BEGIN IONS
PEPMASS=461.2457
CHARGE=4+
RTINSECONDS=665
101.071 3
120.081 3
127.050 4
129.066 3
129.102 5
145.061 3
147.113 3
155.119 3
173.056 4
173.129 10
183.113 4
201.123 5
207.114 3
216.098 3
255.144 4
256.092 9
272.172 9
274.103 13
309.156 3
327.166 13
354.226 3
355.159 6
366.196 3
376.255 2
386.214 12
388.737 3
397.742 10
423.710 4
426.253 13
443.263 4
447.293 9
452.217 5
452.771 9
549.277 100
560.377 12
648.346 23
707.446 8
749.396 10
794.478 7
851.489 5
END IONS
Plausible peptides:
1. KKKPPMEDSAAPFPNGK: 60%
Neutral mass: 1840.954 Da
Fragment annotation:
120.081  Imm-F
129.102  b2++
147.113  y1+
Apparently also in the isolation window: AGSFLATKK/2 at m/z 461.77, with b2+ 129.066, b3+ 216.098, y3+ 376.255, y4+ 447.293, y5+ 560.377, y6+ 707.446, y7+ 794.478

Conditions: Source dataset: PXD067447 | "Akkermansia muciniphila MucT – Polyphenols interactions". Sample source (organism): Akkermansia muciniphila ATCC BAA-835. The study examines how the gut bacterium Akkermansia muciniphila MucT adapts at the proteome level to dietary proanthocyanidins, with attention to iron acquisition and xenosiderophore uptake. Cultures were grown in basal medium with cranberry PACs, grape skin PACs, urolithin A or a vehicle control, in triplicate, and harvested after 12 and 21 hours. Peptides were produced with trypsin as the protease. Instrument: Orbitrap Exploris 480; fragmentation: HCD.